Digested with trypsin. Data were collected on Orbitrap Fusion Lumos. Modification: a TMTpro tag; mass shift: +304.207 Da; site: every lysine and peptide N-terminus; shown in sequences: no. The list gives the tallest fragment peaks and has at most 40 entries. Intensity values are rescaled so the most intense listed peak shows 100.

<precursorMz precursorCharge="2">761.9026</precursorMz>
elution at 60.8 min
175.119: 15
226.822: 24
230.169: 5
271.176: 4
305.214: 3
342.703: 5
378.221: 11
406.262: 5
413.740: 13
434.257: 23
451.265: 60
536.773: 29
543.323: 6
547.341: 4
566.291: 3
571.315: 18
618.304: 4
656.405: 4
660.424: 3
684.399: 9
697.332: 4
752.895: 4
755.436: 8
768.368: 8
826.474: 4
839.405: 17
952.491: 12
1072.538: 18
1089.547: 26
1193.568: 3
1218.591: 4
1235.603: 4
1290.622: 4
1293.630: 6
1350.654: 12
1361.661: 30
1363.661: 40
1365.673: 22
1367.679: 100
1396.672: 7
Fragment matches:
175.12,y1 +R
451.27,y3 +YL
566.29,y4 +D
697.33,y5 +M
768.37,y6 +A
839.41,y7 +A
952.49,y8 +L
1089.55,y9 +H
434.26,b1 +E
571.32,b2 +H
684.40,b3 +L
755.44,b4 +A
826.47,b5 +A
413.74,b5^2+
1072.54,b7 +MD
536.77,b7^2+
1235.60,b8 +Y
618.30,b8^2+
271.18,y2-NH3
406.26,a1
543.32,a2
656.41,a3
752.90,prec-H2O^2+
305.21,whole tag
Sequence: EHLAAMDYLR (prob. 99%)
Mods: only the fixed ones
Formula: C61[13C]7H108N16[15N]2O19S
Precursor mass error: -1.8 ppm
Measured neutral mass: 1521.791 Da
Order not shown by the fragments: none